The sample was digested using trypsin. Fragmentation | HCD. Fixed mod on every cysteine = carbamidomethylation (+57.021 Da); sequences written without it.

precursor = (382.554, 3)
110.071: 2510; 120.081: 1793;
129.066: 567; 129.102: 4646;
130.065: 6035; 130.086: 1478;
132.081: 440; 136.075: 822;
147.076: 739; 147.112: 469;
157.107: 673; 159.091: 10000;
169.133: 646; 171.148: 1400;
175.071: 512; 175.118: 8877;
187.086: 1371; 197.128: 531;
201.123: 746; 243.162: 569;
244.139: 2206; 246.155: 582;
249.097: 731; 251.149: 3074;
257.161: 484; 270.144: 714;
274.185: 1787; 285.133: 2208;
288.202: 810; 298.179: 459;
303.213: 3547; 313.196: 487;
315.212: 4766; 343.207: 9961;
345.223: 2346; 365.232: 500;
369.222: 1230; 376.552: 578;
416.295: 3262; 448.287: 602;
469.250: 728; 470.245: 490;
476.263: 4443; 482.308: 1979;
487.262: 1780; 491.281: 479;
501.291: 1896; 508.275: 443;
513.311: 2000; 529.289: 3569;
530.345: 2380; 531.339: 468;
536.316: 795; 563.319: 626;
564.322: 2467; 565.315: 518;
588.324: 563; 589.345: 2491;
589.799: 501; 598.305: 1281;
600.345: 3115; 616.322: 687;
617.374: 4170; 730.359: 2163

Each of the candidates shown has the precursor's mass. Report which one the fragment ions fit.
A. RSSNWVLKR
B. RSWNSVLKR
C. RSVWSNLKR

RSVWSNLKR, listed as C.

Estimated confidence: 0.99
Fragment annotation:
157.107,y1-H2O
159.091,immonium W
175.118,y1
244.139,b2
257.161,y4-NH3^2
303.213,y2
315.212,a3
343.207,b3
376.552,prec-H2O^3
416.295,y3
501.291,a4
513.311,y4-NH3
529.289,b4
530.345,y4
588.324,a5
598.305,b5-H2O
600.345,y5-NH3
616.322,b5
617.374,y5
730.359,b6